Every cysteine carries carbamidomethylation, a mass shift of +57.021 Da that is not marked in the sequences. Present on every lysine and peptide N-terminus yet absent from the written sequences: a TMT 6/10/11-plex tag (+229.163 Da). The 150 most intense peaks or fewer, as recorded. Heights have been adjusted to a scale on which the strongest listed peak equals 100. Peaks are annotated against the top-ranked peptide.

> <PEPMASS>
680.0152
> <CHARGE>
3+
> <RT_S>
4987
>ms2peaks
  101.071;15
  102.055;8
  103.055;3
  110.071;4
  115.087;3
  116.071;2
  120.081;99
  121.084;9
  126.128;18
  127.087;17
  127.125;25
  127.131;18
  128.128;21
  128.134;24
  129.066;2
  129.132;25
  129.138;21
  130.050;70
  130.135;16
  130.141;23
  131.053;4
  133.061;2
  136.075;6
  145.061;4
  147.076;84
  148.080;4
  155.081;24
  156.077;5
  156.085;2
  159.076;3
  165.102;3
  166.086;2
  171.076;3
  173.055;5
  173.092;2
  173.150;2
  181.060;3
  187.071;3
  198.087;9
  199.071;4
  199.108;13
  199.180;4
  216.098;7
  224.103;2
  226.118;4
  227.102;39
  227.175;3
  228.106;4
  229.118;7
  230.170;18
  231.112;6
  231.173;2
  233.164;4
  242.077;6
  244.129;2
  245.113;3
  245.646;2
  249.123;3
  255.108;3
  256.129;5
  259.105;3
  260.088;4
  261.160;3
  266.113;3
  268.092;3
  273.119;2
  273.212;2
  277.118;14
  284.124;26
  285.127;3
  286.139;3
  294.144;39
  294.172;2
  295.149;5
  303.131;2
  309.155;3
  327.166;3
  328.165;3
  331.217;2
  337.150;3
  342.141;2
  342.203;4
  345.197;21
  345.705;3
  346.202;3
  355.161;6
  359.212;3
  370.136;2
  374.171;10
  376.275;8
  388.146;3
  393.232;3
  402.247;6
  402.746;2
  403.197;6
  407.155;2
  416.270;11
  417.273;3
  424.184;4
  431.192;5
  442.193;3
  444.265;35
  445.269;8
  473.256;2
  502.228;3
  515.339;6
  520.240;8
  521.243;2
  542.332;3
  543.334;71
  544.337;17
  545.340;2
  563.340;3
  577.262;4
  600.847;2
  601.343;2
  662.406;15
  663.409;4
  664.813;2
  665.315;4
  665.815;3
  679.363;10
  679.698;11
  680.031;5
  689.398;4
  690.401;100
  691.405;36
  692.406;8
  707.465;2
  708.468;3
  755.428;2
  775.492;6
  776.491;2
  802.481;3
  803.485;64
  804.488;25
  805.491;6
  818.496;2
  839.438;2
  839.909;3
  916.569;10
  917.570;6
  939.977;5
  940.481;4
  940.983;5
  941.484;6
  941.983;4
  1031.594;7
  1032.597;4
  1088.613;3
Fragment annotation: imm Q (101.07) | imm E (102.06) | imm F (120.08) | imm F isotope (121.08) | reporter (126.13) | int(GP-CO) (127.09) | reporter (127.13) | reporter (127.13) | reporter (128.13) | reporter (128.13) | y1-H2O+ (129.07) | reporter (129.13) | reporter (129.14) | reporter (130.14) | reporter (130.14) | int(GS) (145.06) | y1+ (147.08) | y1+ isotope (148.08) | int(GP) (155.08) | int(GP) isotope (156.09) | int(SA) (159.08) | int(DG) (173.06) | int(SQ-H2O) (198.09) | int(PE-CO) (199.11) | int(LI-CO) (199.18) | int(SQ) (216.10) | int(AGP) (226.12) | int(PE) (227.10) | int(LI) (227.18) | int(PE) isotope (228.11) | int(ID) (229.12) | intact tag (230.17) | intact tag isotope (231.17) | int(FL-CO) (233.16) | int(DGS-H2O) (242.08) | int(GSQ-H2O) (255.11) | int(DGS) (260.09) | int(FL) (261.16) | int(GPE-H2O) (266.11) | int(GSQ) (273.12) | y2-NH3+ (277.12) | int(GPE) (284.12) | int(GPE) isotope (285.13) | int(IDG) (286.14) | y2+ (294.14) | y2+ isotope (295.15) | int(SQS) (303.13) | int(LID) (342.20) | b1+ (345.20) | b1+ isotope (346.20) | int(AGPE) (355.16) | int(PEF) (374.17) | int(DGSQ) (388.15) | a2+ (416.27) | a2+ isotope (417.27) | int(GPEF) (431.19) | b2+ (444.27) | b2+ isotope (445.27) | y4-H2O+ (502.23) | a3+ (515.34) | y4+ (520.24) | y4+ isotope (521.24) | b3+ (543.33) | b3+ isotope (544.34) | b3+ 2nd isotope (545.34) | y5+ (577.26) | a4+ (662.41) | a4+ isotope (663.41) | b4+ (690.40) | b4+ isotope (691.41) | b4+ 2nd isotope (692.41) | a5+ (775.49) | a5+ isotope (776.49) | b5+ (803.49) | b5+ isotope (804.49) | b5+ 2nd isotope (805.49) | b6+ (916.57) | b6+ isotope (917.57) | b7+ (1031.59) | b7+ isotope (1032.60) | b8+ (1088.61)
Peptide candidates:
  DVVFLIDGSQSAGPEFQ	confident, 99%
Modifications: only the fixed ones
Formula: C89[13C]4H141N20[15N]O30
Calculated monoisotopic mass: 2037.0258 Da
Precursor mass error: -1.0 ppm
Cleavages seen: 12 of 16
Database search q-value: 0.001
Observed mass: 2037.024 Da
Specificity: one end was not made by the enzyme

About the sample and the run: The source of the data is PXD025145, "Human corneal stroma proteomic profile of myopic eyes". The sample was prepared from Homo sapiens. Cross-sectional case-control study comparing the corneal stroma proteome of eyes with low versus high myopia, using lenticules removed during small incision lenticule extraction surgery. Nine eyes per group were pooled into three mixtures per group, labelled with TMT and analysed together in one multiplex split into fractions; key proteins were validated by PRM. Sample details: run type: fraction series; material: corneal stroma tissue (surgical lenticule); clinical group: myopia; tmt channels: low myopia (3 pools) and high myopia (3 pools); fraction: fraction 5. Protease used: trypsin. Acquired on Q Exactive with HCD.